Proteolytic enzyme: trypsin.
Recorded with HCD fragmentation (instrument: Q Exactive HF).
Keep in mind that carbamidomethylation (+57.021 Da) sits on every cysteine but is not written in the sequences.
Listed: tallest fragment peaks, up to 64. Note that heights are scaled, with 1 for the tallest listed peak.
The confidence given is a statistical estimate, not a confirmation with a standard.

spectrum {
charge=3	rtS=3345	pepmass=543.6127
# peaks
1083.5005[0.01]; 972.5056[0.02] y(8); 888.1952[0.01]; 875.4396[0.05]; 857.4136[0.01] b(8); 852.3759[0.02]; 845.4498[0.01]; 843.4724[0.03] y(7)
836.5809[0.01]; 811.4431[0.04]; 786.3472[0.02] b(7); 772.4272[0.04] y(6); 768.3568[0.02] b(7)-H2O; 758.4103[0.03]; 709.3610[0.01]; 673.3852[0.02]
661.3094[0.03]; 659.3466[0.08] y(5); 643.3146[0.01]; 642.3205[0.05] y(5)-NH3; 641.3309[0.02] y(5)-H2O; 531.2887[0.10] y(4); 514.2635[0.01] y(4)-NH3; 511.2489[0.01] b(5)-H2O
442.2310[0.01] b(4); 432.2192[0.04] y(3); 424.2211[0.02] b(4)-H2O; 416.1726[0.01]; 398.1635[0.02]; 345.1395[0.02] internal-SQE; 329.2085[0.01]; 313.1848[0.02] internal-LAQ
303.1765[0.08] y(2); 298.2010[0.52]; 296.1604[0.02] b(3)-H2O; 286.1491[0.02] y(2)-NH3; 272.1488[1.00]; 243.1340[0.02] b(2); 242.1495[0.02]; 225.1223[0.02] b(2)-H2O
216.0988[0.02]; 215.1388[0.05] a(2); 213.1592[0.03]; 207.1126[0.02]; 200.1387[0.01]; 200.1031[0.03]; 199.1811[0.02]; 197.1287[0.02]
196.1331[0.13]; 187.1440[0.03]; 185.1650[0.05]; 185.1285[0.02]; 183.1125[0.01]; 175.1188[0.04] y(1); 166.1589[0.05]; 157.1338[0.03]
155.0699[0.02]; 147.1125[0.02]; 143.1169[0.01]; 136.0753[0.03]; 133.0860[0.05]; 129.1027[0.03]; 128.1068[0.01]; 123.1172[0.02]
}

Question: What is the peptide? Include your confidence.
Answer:
#1 ELAQSQEALQVEQR 99%

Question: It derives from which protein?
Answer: B-cell differentiation antigen CD72 (CD72, P21854), residues 163 to 176.